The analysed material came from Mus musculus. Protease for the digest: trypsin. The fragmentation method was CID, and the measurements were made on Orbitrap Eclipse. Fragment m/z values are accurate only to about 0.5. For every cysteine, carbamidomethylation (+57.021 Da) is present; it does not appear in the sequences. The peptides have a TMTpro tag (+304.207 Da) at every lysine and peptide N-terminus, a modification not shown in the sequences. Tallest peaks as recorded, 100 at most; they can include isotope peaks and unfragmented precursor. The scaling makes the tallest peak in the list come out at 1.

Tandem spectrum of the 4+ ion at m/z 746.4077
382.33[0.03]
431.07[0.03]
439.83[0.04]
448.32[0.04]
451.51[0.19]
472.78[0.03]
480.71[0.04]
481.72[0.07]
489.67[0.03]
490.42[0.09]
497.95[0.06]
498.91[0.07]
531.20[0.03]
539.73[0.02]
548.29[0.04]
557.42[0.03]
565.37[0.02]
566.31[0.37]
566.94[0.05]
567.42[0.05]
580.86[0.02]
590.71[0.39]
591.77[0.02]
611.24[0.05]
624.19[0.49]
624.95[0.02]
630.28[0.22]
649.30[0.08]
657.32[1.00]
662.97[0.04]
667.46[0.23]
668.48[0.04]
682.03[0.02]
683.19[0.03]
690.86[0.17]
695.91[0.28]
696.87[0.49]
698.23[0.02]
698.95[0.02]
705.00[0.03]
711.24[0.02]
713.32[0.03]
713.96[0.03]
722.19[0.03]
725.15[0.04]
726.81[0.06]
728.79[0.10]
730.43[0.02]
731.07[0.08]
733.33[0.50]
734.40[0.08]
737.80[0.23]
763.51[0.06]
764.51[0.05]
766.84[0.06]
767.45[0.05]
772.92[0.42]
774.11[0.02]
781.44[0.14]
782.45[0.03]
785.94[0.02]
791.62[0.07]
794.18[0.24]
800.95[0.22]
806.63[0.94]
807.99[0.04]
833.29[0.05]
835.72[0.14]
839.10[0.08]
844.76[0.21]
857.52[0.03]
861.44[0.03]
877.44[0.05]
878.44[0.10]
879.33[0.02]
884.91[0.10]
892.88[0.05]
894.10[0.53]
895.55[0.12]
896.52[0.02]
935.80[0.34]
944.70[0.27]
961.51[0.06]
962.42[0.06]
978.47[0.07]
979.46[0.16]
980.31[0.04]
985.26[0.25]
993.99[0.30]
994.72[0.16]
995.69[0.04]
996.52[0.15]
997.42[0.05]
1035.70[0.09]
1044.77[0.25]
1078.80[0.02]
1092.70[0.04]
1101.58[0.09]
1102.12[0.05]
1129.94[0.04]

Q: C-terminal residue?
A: Lysine [K].

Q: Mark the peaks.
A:
y1	451.51
y2	566.31
b7 2+	590.71
y3	667.46
y3 isotope	668.48
b9 2+	695.91
y4	781.44
y4 isotope	782.45
b11 2+	794.18
b12-H2O 2+	835.72
b12 2+ or y13-H2O 2+	844.76
b4	857.52
b13 2+	894.10
y5	895.55
y5 isotope	896.52
b14-H2O 2+	935.80
b14 2+	944.70
b15-H2O 2+	985.26
b15 2+	993.99
b5	994.72
b5 isotope	995.69
y6	996.52
y6 isotope	997.42
b16-H2O 2+	1035.70
b16 2+	1044.77
b17 2+	1101.58

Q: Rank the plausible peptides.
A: {"EIYFHGEPIPVTVTVTNNTDK": 0.99}

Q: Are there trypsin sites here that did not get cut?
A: It has none.

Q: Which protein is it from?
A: S-arrestin (Sag, P20443), residues 213 to 233.